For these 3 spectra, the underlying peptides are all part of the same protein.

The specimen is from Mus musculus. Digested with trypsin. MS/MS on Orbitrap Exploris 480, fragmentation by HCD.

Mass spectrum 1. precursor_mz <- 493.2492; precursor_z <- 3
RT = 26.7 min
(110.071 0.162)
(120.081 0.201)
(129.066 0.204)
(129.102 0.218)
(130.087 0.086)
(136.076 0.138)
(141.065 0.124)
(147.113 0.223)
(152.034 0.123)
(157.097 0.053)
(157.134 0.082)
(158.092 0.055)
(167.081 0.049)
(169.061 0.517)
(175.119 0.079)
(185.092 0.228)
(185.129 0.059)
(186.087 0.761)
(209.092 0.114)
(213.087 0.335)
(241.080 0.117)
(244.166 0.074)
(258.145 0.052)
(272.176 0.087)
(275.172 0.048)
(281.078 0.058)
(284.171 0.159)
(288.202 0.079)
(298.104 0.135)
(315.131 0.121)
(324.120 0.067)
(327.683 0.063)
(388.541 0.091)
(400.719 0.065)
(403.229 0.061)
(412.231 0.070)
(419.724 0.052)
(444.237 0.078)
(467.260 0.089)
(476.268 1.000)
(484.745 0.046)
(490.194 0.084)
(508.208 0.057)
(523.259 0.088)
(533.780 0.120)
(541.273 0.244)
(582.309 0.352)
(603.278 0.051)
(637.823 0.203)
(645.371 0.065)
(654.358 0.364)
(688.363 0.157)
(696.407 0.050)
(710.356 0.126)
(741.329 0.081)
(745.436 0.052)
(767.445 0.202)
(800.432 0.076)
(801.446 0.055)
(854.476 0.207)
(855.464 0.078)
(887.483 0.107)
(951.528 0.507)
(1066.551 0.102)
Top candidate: GQEPDPSLLEQHK 99%
Ion assignments:
| m/z | ion |
|---|---|
| 147.11 | y1 |
| 284.17 | y2 |
| 412.23 | y3 |
| 541.27 | y4 |
| 654.36 | y5 |
| 327.68 | y5++ |
| 767.45 | y6 |
| 854.48 | y7 |
| 951.53 | y8 |
| 476.27 | y8++ |
| 1066.55 | y9 |
| 533.78 | y9++ |
| 582.31 | y10++ |
| 388.54 | y10+++ |
| 186.09 | b2 |
| 315.13 | b3 |
| 129.10 | y1-H2O |
| 130.09 | y1-NH3 |
| 523.26 | y4-H2O |
| 467.26 | y8-H2O++ |
| 637.82 | y11-H2O++ |
| 169.06 | b2-NH3 |
| 298.10 | b3-NH3 |
| 158.09 | a2 |
| 157.10 | internal PS-CO |
| 167.08 | internal PS-H2O |
| 185.09 | internal PS |
| 213.09 | internal PD |
| 110.07 | imm(H) |

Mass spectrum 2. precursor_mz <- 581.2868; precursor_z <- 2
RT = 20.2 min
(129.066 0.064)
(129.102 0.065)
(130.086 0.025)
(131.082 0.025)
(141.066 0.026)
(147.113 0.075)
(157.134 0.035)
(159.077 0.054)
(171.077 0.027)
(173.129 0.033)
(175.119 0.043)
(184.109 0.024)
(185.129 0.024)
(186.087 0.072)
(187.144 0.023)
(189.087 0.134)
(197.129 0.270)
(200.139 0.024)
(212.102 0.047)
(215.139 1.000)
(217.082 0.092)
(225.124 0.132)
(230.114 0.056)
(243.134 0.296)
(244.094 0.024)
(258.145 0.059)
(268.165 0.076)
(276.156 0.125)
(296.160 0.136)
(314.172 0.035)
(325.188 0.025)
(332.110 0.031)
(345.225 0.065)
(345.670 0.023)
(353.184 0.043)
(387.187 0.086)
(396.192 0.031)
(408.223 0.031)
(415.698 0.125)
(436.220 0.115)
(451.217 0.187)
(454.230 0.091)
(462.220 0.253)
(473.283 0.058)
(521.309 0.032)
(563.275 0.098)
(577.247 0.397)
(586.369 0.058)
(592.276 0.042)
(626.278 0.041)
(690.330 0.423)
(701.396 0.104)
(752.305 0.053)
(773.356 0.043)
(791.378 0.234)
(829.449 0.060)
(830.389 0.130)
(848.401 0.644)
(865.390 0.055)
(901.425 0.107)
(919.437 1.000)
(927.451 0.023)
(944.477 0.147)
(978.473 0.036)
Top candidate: ELAGTLDGEEK 99%
Ion assignments:
| m/z | ion |
|---|---|
| 147.11 | y1 |
| 276.16 | y2 |
| 462.22 | y4 |
| 577.25 | y5 |
| 690.33 | y6 |
| 345.67 | y6++ |
| 791.38 | y7 |
| 396.19 | y7++ |
| 848.40 | y8 |
| 919.44 | y9 |
| 243.13 | b2 |
| 314.17 | b3 |
| 129.10 | y1-H2O |
| 130.09 | y1-NH3 |
| 258.15 | y2-H2O |
| 387.19 | y3-H2O |
| 830.39 | y8-H2O |
| 415.70 | y8-H2O++ |
| 901.43 | y9-H2O |
| 451.22 | y9-H2O++ |
| 225.12 | b2-H2O |
| 296.16 | b3-H2O |
| 353.18 | b4-H2O |
| 454.23 | b5-H2O |
| 215.14 | a2 |
| 129.07 | internal AG |
| 131.08 | internal GT-CO |
| 141.07 | internal GT-H2O |
| 157.13 | internal LA-CO |
| 159.08 | internal GT |
| 185.13 | internal LA |
| 212.10 | internal AGT-H2O |
| 230.11 | internal AGT |
Probably co-isolated: SEDQDLQGLR, charge 2, m/z 580.78; its peaks: y1 175.12, b2 217.08, b3 332.11, y3 345.23, y4 473.28, y5 586.37, y6 701.40, y7 829.45, y8 944.48

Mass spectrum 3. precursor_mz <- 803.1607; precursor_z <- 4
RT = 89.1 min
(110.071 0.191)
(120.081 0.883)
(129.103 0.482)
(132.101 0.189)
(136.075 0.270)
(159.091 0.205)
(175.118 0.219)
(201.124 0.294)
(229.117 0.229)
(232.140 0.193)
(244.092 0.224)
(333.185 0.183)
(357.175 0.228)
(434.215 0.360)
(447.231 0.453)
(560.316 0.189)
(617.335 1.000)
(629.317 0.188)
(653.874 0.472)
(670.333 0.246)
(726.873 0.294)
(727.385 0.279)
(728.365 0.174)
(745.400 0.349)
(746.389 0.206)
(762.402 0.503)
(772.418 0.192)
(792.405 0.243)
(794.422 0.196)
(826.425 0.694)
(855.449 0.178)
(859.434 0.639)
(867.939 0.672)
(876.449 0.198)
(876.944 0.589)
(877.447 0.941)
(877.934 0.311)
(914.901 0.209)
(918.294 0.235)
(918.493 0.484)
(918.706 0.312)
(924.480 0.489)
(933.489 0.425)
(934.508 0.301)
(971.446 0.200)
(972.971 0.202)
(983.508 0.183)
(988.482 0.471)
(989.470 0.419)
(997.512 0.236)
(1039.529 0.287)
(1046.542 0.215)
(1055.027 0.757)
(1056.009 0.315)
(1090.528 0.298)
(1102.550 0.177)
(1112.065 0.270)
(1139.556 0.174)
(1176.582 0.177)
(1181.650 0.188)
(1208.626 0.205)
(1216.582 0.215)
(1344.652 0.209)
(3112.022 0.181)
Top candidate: GAPAHPGLAELGHMLAQTLQDLENQGINTGR 99%
Ion assignments:
| m/z | ion |
|---|---|
| 175.12 | y1 |
| 232.14 | y2 |
| 333.19 | y3 |
| 447.23 | y4 |
| 560.32 | y5 |
| 617.34 | y6 |
| 745.40 | y7 |
| 859.43 | y8 |
| 988.48 | y9 |
| 1216.58 | y11 |
| 1344.65 | y12 |
| 434.22 | b5 |
| 772.42 | b9 |
| 1208.63 | b13 |
| 670.33 | b14++ |
| 726.87 | b15++ |
| 762.40 | b16++ |
| 826.43 | b17++ |
| 876.94 | b18++ |
| 933.49 | b19++ |
| 997.51 | b20++ |
| 1055.03 | b21++ |
| 727.39 | y7-H2O |
| 728.37 | y7-NH3 |
| 971.45 | y9-NH3 |
| 867.94 | b18-H2O++ |
| 924.48 | b19-H2O++ |
| 1102.55 | b22-H2O++ |
| 201.12 | internal DL-CO |
| 229.12 | internal DL |
| 244.09 | internal QD |
| 357.18 | internal LQD |
| 110.07 | imm(H) |
| 877.45 | b18++ 13C |

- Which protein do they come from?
  Pre-B-cell leukemia transcription factor-interacting protein 1 (Pbxip1, Q3TVI8).

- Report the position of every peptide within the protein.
  ELAGTLDGEEK (51-61), GQEPDPSLLEQHK (373-385), GAPAHPGLAELGHMLAQTLQDLENQGINTGR (422-452).

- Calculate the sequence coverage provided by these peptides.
  Out of 727 residues, 55; that is 8%.